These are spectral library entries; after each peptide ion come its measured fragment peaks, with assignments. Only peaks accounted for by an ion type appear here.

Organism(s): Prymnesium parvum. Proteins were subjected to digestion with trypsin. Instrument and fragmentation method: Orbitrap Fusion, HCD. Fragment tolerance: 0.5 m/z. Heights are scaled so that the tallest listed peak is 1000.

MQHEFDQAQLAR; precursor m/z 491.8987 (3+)
158.1 [242] = y1-NH3, 175.1 [927] = y1, 199.1 [110] = b3²⁺
229.2 [173] = y2-NH3, 246.2 [796] = y2, 359.3 [1000] = y3
360.2 [213] = y3 isotope, 379.2 [205] = b3-H2O, 397.1 [318] = b3
469.3 [132] = y4-H2O, 487.4 [878] = y4, 526.3 [324] = b4
527.2 [138] = b4 isotope, 558.4 [549] = y5, 559.3 [256] = y5 isotope
686.4 [135] = y6
Est. probability: 99%

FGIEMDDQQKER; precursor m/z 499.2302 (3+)
158.1 [214] = y1-NH3, 175.1 [959] = y1, 177.1 [385] = a2
205.1 [368] = b2, 300.2 [292] = b3-H2O, 304.1 [282] = y2
402.2 [212] = y6²⁺, 432.2 [378] = y3, 459.7 [222] = y7²⁺ or b8-H2O²⁺
525.3 [768] = y8²⁺, 560.3 [398] = y4, 589.7 [383] = y9²⁺
652.3 [301] = b11-H2O²⁺, 674.9 [330] = y11²⁺, 688.4 [456] = y5
803.4 [460] = y6, 918.5 [1000] = y7, 1049.5 [307] = y8
1178.7 [308] = y9
Est. probability: 99%

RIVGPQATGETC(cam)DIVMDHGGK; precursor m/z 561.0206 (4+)
147.1 [165] = y1, 185.2 [351] = b3²⁺, 187.1 [229] = y2-NH3
243.1 [177] = y3-H2O, 270.1 [308] = b2, 341.2 [162] = a3
398.3 [254] = y4 or a4, 426.3 [1000] = b4, 513.3 [238] = y5
644.4 [233] = y6, 651.4 [320] = b6, 722.4 [130] = b7
743.4 [353] = y7, 760.4 [126] = y14²⁺, 856.5 [289] = y8
971.3 [142] = y9
Est. probability: 99%